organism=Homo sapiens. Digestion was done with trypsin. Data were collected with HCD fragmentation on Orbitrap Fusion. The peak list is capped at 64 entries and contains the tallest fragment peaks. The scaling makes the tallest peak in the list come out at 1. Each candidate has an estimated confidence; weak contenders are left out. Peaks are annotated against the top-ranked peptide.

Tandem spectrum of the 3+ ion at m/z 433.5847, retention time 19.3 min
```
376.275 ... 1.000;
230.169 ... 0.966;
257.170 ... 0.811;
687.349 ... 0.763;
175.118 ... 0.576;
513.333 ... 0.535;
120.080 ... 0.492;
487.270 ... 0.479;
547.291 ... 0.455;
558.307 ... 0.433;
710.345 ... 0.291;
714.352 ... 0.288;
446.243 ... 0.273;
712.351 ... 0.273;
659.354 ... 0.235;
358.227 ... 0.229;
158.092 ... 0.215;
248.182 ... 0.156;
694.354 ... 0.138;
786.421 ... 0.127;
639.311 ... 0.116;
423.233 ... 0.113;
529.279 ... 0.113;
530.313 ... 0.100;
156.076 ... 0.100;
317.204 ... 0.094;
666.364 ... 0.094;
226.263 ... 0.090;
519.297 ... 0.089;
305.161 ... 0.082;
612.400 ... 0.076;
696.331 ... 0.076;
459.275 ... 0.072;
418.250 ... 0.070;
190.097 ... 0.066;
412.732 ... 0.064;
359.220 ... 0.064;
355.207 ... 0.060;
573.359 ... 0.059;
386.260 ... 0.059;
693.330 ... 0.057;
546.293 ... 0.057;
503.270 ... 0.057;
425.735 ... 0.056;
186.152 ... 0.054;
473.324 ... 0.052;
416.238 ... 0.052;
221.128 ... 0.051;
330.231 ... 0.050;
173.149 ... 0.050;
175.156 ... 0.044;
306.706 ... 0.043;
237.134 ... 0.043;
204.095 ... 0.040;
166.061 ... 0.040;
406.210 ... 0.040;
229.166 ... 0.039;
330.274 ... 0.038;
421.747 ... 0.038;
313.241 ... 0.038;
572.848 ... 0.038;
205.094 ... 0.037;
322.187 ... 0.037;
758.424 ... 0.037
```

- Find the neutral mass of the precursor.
  (m/z − 1.00728) × 3 = 1297.732 Da.

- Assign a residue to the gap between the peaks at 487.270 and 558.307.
  Difference 71.037, in line with alanine (A) (residue mass 71.037).

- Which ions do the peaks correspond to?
  y1	376.275
y2	513.333
y2++	257.170
y3	612.400
y3++	306.706
b1	358.227
b2	487.270
b3	558.307
b4	687.349
b5	786.421
a1	330.231
a2	459.275
a3	530.313
a4	659.354
a5	758.424
internal VH	237.134
cleaved tag	230.169

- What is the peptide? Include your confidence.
  (+229.16)-QEAEVHK(+229.16)
Chance of being right: 99%

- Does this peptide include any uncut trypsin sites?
  There are none.

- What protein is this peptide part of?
  Periplakin (PPL, O60437), residues 700 to 706.

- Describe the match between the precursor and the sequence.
  The m/z should be 433.5871 in theory, so the error is -5.6 ppm.

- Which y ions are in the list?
  y1, y2 and y3.